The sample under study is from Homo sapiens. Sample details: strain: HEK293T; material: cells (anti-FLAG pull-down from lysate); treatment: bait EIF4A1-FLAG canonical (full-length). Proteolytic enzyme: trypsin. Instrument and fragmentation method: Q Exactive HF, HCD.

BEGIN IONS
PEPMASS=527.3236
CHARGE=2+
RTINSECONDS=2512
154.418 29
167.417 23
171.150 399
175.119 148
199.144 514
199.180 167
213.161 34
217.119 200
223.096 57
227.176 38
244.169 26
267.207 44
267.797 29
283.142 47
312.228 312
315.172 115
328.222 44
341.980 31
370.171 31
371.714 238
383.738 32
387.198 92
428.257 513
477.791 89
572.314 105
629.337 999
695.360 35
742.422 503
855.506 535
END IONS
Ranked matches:
1. VVLIGGKPDR, high
Modifications: none | Monoisotopic mass: 1052.6342 Da | Mass error: -1.5 ppm | Explained intensity: 89% | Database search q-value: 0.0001 | From protein: Heterogeneous nuclear ribonucleoprotein K (HNRNPK, P61978) | Residues: 192-201 | Taxon: Homo sapiens
Fragment ions:
629.34 → y6
855.51 → y8
199.14 → b2
428.26 → y8(2+)
742.42 → y7
171.15 → a2
312.23 → b3
371.71 → y7(2+)
199.18 → internal-LI-28
175.12 → y1
315.17 → y6(2+)
572.31 → y5
387.20 → y3
477.79 → y9(2+)
227.18 → internal-LI
213.16 → internal-VL
370.17 → y3-17